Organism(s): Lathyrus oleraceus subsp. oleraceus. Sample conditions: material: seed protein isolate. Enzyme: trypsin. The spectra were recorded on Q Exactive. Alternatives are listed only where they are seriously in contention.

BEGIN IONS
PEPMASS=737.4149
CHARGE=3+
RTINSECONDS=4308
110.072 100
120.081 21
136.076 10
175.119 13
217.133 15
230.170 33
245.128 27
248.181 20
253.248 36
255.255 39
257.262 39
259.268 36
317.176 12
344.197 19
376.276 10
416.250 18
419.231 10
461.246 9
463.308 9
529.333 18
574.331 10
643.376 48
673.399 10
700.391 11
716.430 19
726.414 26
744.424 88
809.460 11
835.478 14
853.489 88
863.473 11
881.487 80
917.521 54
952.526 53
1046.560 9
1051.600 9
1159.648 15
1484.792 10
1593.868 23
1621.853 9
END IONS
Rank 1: (+229.16)-WLNTHAVIEPFVIATNR
Assignment confidence: 99%
Elemental formula: C100[13C]4H161N26[15N]O26; Theoretical neutral mass: 2209.2211 Da; Mass error: +0.8 ppm; Explained intensity: 72%; Bond coverage: 13 of 16; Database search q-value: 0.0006; Observed mass: 2209.223 Da
Peak assignments: 175.119: y1, 461.246: y4, 574.331: y5, 673.399: y6, 917.521: y8, 1046.560: y9, 1159.648: y10, 416.250: b1, 529.333: b2, 643.376: b3, 744.424: b4, 881.487: b5, 952.526: b6, 726.414: b4-H2O, 863.473: b5-H2O, 716.430: a4, 853.489: a5, 217.133: internal PF-CO, 245.128: internal PF, 344.197: internal PFV, 110.072: H immonium, 120.081: F immonium, 230.170: intact tag